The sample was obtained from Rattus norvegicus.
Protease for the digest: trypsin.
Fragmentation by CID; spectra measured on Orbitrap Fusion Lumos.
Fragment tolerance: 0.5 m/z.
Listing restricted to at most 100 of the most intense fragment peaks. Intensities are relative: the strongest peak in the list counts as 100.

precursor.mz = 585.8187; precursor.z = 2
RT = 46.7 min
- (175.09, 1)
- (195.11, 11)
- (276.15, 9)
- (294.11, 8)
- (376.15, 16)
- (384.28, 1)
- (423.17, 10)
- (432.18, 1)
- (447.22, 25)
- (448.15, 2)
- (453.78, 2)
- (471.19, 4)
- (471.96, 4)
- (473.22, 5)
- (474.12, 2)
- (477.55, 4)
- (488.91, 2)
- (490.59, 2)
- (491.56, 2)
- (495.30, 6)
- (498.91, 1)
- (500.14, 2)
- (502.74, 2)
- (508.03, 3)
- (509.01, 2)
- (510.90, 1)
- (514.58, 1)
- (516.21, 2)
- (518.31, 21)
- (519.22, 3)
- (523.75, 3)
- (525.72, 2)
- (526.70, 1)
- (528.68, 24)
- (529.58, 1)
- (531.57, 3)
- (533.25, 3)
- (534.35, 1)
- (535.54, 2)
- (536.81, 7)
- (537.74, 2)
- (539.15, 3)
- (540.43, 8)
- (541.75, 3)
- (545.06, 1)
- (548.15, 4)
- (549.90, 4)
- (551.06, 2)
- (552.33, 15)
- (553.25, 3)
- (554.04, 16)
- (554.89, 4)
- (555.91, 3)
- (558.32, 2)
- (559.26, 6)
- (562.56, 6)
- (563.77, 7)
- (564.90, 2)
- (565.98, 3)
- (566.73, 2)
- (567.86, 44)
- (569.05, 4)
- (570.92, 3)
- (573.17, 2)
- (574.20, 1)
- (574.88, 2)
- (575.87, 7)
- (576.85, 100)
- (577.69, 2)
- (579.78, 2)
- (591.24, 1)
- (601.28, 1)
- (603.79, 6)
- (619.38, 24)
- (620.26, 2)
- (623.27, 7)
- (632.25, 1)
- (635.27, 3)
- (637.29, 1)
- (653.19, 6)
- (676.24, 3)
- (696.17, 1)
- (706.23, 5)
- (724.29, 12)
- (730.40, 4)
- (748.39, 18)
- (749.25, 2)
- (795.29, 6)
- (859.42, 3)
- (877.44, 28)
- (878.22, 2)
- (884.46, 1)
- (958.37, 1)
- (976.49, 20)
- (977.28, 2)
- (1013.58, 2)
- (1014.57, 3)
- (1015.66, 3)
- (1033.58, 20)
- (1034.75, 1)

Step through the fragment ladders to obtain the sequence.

Precursor record: m/z 585.8187 | charge 2+ | neutral mass 1169.623 Da.

y-ion series, C-terminus onward, starting at 19.018 (water plus a proton):
y1 376.15: +357.13 = K(+229.16)
y2 447.22: +71.07 = A
y3 518.31: +71.09 = A
y4 619.38: +101.07 = T
y5 748.39: +129.01 = E
y6 877.44: +129.05 = E
y7 976.49: +99.05 = V
y8 1033.58: +57.09 = G
Final y -> MH+: 137.05 = H

b series read N-terminus first; origin at a proton (1.007):
b2 195.11: +194.10 = perhaps G + H, or P + P (order unknown)
b3 294.11: +99.00 = V
b4 423.17: +129.06 = E
b5 552.33: +129.16 = E
b6 653.19: +100.86 = T
b7 724.29: +71.10 = A
b8 795.29: +71.00 = A
The gap from the last b ion to the whole peptide (MH+, less water) is 357.33, which corresponds to K(+229.16)

The peptide HGVEETAAK[TMT6plex] is the match, with a theoretical mass of 1169.624 Da.

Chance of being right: 99%
Annotated peaks:
376.15  y1
447.22  y2
518.31  y3
619.38  y4
748.39  y5
877.44  y6
976.49  y7
1033.58  y8
195.11  b2
294.11  b3
423.17  b4
552.33  b5
653.19  b6
724.29  b7
795.29  b8
730.40  y5-18
859.42  y6-18
276.15  b3-18
635.27  b6-18
706.23  b7-18
576.85  p-18(2+)
448.15  y2 M+1
519.22  y3 M+1
553.25  b5 M+1
620.26  y4 M+1
749.25  y5 M+1
1034.75  y8 M+1